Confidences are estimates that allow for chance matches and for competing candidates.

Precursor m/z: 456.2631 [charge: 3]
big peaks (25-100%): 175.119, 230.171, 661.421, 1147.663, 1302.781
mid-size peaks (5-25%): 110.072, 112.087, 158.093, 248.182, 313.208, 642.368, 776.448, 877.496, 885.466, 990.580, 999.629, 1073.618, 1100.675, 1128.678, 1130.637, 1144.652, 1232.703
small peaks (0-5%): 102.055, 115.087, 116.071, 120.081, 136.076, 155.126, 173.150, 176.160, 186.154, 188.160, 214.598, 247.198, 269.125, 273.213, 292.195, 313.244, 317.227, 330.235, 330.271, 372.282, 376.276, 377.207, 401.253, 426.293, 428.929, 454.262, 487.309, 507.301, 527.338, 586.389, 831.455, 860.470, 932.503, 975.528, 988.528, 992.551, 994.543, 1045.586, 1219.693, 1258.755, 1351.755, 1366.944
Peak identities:
175.119  y1 +R
661.421  y3 +K[TMT6plex]E
776.448  y4 +D
877.496  y5 +T
990.580  y6 +L
377.207  b1 +[TMT6plex]-M[Oxidation]
158.093  y1-NH3
860.470  y5-NH3
426.293  b2-CH4SO
527.338  b3-CH4SO
642.368  b4-CH4SO
999.629  b5-CH4SO
102.055  imm(E)
112.087  imm(R-NH3)
230.171  cleaved tag
Call: [TMT6plex]-M[Oxidation]LTDK[TMT6plex]ER [0.99]
Modifications: a TMT 6/10/11-plex tag on the N-terminus, oxidation on M1 and a TMT 6/10/11-plex tag on K5; Share of listed intensity explained: 36%; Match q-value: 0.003; Protein: Lamin-B1 (LMNB1, P20700); Location: 338-344; Neutral mass: 1365.767 Da

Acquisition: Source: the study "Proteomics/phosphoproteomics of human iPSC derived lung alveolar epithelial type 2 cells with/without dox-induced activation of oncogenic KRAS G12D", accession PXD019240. Sample species: Homo sapiens. The protease here was trypsin. Spectra from Q Exactive HF-X. Processing: isotope clusters collapsed and converted to charge 1; other peaks left as measured.